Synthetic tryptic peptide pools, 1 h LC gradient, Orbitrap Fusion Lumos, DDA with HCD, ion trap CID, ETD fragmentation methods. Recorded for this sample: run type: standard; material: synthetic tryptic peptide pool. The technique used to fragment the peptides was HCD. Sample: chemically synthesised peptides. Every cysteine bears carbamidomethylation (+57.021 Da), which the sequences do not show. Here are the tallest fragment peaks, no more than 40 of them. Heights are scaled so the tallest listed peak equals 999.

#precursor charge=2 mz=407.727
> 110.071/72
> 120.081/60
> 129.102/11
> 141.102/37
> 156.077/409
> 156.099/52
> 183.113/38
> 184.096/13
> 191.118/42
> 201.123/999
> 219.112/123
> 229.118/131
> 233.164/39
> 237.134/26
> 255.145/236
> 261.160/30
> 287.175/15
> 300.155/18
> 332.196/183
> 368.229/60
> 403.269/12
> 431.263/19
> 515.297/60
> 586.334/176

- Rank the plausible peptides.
  DIAFIVH
Probability correct: 99%
Could also be: none

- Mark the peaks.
  201.123 is a_2+, 156.077 is y_1+, 255.145 is y_2+, 332.196 is int IAF, 586.334 is y_5+, 229.118 is b_2+, 219.112 is int AF, 110.071 is immonium H, 515.297 is y_4+, 120.081 is immonium F, 368.229 is y_3+, 191.118 is int AF-CO, 233.164 is int FI-CO, 261.160 is int FI, 237.134 is y_2-H2O+, 431.263 is int AFIV, 300.155 is b_3+

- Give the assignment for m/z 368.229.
  The identity of the m/z 368.229 peak is y_3+: the last 3 residues (IVH), charge 1+.

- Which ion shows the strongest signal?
  m/z 201.123, ion a_2+, the first 2 residues (DI), charge 1+, minus CO.

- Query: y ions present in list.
  y1, y2, y3, y4 and y5.